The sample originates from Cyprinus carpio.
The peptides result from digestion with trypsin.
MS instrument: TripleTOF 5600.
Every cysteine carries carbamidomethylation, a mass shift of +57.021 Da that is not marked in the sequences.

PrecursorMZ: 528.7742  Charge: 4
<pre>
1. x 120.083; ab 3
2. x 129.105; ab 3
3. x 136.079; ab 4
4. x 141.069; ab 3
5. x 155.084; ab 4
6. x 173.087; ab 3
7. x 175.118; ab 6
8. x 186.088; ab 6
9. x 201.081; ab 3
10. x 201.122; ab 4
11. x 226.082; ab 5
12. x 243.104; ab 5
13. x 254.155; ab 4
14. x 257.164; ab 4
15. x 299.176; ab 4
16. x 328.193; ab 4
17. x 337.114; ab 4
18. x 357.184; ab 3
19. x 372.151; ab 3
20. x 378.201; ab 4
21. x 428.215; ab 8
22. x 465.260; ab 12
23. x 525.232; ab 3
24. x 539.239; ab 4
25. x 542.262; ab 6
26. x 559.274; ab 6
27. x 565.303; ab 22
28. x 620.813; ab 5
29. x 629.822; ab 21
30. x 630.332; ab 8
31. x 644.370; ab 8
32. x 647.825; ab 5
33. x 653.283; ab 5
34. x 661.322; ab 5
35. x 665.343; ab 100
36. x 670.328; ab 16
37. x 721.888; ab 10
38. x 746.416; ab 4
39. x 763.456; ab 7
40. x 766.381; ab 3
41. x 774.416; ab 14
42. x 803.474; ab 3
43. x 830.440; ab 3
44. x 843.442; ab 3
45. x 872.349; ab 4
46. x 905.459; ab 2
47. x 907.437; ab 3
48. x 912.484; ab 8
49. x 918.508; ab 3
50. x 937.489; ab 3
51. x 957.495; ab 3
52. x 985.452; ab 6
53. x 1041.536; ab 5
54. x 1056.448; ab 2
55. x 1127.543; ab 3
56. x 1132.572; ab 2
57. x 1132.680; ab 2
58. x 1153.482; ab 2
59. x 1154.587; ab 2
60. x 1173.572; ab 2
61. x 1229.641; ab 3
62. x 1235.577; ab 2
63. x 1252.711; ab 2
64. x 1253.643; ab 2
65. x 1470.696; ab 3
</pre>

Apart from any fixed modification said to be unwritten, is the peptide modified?
Nope.

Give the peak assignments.
175.118 [y1] | 186.088 [b2] | 257.164 [y2-NH3] | 299.176 [b3] | 328.193 [y3-NH3] | 372.151 [int(ENQ)] | 428.215 [b4] | 465.260 [y8++] | 525.232 [b5-NH3] | 542.262 [b5] | 565.303 [y10++] | 620.813 [y11-H2O++] | 629.822 [y11++] | 644.370 [y6] | 653.283 [b6-NH3] | 665.343 [y12++] | 670.328 [b6] | 721.888 [y13++] | 766.381 [b7-NH3] | 912.484 [y8-NH3] | 1041.536 [y9-NH3]

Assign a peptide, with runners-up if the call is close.
ANLENQIAEAEERGELAVR
Conf.: 99%
Runners-up: none

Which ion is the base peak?
Ion: y12++. m/z: 665.343. Corresponds to the last 12 residues (AEAEERGELAVR), charge 2+.